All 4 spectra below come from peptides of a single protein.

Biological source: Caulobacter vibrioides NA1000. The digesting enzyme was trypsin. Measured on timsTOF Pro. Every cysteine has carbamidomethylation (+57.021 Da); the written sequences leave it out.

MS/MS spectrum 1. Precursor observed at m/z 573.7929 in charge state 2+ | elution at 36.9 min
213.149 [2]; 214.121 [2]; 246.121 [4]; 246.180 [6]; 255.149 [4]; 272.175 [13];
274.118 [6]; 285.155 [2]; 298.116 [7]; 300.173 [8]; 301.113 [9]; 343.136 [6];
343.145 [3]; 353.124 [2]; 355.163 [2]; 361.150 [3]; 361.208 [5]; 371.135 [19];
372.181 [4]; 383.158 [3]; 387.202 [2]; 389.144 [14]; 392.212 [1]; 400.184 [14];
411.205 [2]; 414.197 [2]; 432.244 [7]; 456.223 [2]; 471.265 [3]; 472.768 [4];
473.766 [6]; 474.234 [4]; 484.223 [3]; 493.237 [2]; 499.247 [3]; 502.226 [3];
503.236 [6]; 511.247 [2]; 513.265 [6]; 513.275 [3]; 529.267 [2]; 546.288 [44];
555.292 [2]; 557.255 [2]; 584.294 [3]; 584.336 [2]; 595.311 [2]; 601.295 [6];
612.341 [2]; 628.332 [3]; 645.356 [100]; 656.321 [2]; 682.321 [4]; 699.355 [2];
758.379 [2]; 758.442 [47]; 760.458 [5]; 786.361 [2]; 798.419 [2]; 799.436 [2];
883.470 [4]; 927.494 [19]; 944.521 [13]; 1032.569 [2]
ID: N(+0.98)SWLVNADVK
Confidence: 0.98
Identified fragments: 645.356 is y6; 758.442 is y7; 546.288 is y5; 371.135 is b3-H2O; 927.494 is y8-NH3; 400.184 is int(VNAD); 389.144 is b3; 272.175 is int(WL-CO); 944.521 is y8; 301.113 is int(NAD); 300.173 is int(WL); 432.244 is y4; 246.180 is y2; 274.118 is int(SW); 601.295 is b5; 361.208 is y3; 474.234 is a4; 472.768 is y8^2; 246.121 is int(SW-CO); 361.150 is a3; 502.226 is b4; 484.223 is b4-H2O; 628.332 is y6-NH3; 387.202 is int(SWL); 529.267 is y5-NH3; 285.155 is int(VNA)

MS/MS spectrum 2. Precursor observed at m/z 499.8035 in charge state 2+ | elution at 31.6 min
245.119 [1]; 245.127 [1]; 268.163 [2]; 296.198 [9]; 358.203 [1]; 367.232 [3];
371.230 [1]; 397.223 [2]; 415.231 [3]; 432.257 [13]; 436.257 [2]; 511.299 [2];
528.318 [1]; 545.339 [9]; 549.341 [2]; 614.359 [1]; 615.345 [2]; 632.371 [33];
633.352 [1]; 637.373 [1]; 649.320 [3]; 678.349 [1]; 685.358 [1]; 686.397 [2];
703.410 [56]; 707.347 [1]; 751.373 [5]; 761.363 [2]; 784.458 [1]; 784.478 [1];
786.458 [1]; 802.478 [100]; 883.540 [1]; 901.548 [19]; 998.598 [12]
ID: PVVASIGLSR
Confidence: 0.99
Identified fragments: 802.478 is y8; 703.410 is y7; 632.371 is y6; 901.548 is y9; 432.257 is y4; 998.598 is precursor; 545.339 is y5; 296.198 is b3; 415.231 is y4-NH3; 367.232 is b4; 436.257 is b5-H2O; 549.341 is b6-H2O; 615.345 is y6-NH3; 245.127 is y2-NH3; 371.230 is int(VASI); 883.540 is y9-H2O; 614.359 is y6-H2O; 528.318 is y5-NH3

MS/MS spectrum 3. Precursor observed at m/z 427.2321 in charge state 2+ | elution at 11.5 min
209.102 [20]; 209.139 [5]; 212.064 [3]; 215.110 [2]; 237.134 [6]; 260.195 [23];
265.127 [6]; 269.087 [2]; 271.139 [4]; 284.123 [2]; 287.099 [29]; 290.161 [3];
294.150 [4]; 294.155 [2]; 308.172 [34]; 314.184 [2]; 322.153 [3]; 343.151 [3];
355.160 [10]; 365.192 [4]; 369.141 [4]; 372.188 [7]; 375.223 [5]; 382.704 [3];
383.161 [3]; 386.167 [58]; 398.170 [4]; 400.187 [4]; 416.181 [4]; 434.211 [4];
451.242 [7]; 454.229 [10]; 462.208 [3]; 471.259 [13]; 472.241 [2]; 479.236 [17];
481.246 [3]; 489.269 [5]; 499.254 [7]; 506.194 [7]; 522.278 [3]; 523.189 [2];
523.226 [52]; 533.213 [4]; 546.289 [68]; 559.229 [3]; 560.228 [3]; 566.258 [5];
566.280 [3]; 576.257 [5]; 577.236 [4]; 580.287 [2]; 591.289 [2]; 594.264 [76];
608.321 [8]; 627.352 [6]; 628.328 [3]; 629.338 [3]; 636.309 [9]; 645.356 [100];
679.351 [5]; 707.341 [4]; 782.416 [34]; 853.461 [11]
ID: AHVGNDIK
Confidence: 0.99
Identified fragments: 645.356 is y6; 594.264 is b6; 546.289 is y5; 386.167 is int(VGND); 308.172 is b3; 782.416 is y7; 287.099 is int(GND); 260.195 is y2; 209.102 is b2; 479.236 is b5; 471.259 is y4-H2O; 451.242 is a5; 627.352 is y6-H2O; 237.134 is int(HV); 489.269 is y4; 209.139 is int(HV-CO); 679.351 is a7; 576.257 is b6-H2O; 375.223 is y3; 577.236 is b6-NH3; 707.341 is b7; 271.139 is int(VGN); 365.192 is b4; 382.704 is y7-H2O^2; 290.161 is b3-H2O; 628.328 is y6-NH3; 462.208 is b5-NH3; 294.155 is int(HVG); 472.241 is y4-NH3

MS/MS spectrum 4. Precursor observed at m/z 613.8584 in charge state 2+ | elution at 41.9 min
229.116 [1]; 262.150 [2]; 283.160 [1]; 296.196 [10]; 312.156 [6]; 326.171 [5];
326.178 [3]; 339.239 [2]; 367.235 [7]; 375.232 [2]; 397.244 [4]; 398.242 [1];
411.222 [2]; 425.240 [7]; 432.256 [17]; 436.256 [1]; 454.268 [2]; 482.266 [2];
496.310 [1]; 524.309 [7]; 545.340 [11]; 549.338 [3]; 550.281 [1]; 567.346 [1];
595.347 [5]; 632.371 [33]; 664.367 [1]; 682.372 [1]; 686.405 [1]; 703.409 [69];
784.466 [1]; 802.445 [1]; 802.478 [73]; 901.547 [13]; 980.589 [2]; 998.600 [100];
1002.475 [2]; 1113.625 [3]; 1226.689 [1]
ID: LDPVVASIGLSR
Confidence: 0.99
Identified fragments: 998.600 is y10; 802.478 is y8; 703.409 is y7; 632.371 is y6; 432.256 is y4; 901.547 is y9; 545.340 is y5; 296.196 is int(PVV); 425.240 is b4; 367.235 is int(PVVA); 524.309 is b5; 312.156 is int(DPV); 326.171 is b3; 595.347 is b6; 397.244 is a4; 1113.625 is y11; 411.222 is int(DPVV); 980.589 is y10-H2O; 454.268 is int(PVVAS); 375.232 is y3; 262.150 is y2; 496.310 is a5; 567.346 is a6; 784.466 is y8-H2O; 229.116 is b2; 682.372 is b7; 664.367 is b7-H2O

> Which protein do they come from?
OmpW family outer membrane cation channel (ompW, A0A0H3C811).

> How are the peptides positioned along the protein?
AHVGNDIK (61-68), NSWLVNADVK (171-180), LDPVVASIGLSR (201-212), PVVASIGLSR (203-212).

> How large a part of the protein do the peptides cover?
Out of 214 residues, 30; that is 14%.